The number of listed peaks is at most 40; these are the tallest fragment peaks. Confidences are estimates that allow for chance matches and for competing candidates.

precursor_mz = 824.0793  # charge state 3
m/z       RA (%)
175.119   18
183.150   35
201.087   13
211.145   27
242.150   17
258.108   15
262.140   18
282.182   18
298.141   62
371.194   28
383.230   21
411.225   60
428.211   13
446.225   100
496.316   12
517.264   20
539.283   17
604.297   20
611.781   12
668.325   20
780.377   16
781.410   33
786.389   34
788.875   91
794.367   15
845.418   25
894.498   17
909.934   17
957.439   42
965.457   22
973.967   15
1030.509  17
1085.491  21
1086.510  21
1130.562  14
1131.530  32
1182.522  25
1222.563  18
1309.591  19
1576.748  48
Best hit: LPAELQELPGLSHQYW[+3.9949]SAPSDK (probable)
Mods: oxidation to kynurenine on W16
Calculated monoisotopic mass: 2469.2176 Da
Error: -0.6 ppm
Explained intensity: 90%
Precursor neutral mass: 2469.216 Da
Labelled peaks:
- a2, 183.15
- AE internal, 201.09
- b2, 211.15
- LQ internal, 242.15
- QE internal, 258.11
- y2, 262.14
- b3, 282.18
- PAE internal, 298.14
- ELQ internal, 371.19
- a4, 383.23
- b4, 411.23
- y4-18, 428.21
- y4, 446.23
- y5, 517.26
- PAELQ internal, 539.28
- y6, 604.30
- y10^2+, 611.78
- PAELQE internal, 668.33
- b7, 781.41
- y21^3+, 786.39
- y14^2+, 788.88
- y7, 794.37
- y15^2+, 845.42
- b8, 894.50
- y16^2+, 909.93
- y8, 957.44
- y17-17^2+, 965.46
- y17^2+, 973.97
- y18^2+, 1030.51
- y9, 1085.49
- y19-17^2+, 1086.51
- y20^2+, 1130.56
- y10, 1222.56
- y11, 1309.59
- y14, 1576.75

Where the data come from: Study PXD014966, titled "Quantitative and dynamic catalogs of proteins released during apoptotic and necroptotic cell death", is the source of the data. Sampled organism(s): Homo sapiens. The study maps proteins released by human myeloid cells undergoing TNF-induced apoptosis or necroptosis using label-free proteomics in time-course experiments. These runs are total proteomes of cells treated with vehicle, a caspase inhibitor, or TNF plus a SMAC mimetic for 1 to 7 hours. Sample details: time: 7 h; method: label-free. enzyme=trypsin. Fragment ions were generated by HCD.